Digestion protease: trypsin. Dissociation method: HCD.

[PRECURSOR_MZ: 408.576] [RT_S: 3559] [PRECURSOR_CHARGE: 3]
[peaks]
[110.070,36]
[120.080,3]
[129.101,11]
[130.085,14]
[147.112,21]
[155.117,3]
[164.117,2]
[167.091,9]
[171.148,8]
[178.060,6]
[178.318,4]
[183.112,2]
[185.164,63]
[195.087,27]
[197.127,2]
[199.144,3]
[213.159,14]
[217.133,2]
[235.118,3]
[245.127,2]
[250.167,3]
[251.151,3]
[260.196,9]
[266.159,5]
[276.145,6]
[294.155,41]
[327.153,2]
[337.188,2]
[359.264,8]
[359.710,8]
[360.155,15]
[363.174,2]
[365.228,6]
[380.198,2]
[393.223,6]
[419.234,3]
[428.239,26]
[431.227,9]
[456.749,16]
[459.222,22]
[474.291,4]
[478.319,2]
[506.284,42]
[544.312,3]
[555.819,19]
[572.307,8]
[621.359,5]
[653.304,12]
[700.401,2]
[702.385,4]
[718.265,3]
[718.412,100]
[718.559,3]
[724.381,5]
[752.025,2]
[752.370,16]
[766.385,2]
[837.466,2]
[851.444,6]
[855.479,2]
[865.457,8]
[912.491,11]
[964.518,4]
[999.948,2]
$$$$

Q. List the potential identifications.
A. LVVGHPFDVIK - near certain, 99%

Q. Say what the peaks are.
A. 110.070 = Imm-H; 120.080 = Imm-F; 129.101 = y1-H2O; 130.085 = y1-NH3; 147.112 = y1; 167.091 = GH-CO internal; 171.148 = VV-CO internal; 185.164 = a2; 195.087 = GH internal; 199.144 = VV internal; 213.159 = b2; 217.133 = PF-CO internal; 235.118 = HP internal; 245.127 = PF internal; 260.196 = y2; 294.155 = VGH internal; 359.264 = y3; 359.710 = y6(2+); 360.155 = PFD internal; 393.223 = VVGH internal; 419.234 = y7-H2O(2+); 428.239 = y7(2+); 456.749 = y8(2+); 459.222 = PFDV internal; 474.291 = y4; 506.284 = y9(2+); 555.819 = y10(2+); 572.307 = PFDVI internal; 621.359 = y5; 700.401 = y6-H2O; 718.412 = y6; 837.466 = y7-H2O; 855.479 = y7; 865.457 = b8; 912.491 = y8; 964.518 = b9

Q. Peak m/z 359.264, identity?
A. Assignment for m/z 359.264: y3, i.e. the last 3 residues (VIK), charge 1+.

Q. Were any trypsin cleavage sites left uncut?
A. Missed cleavages: none.

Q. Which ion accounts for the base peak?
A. m/z 718.412 is y6: the last 6 residues (PFDVIK), charge 1+.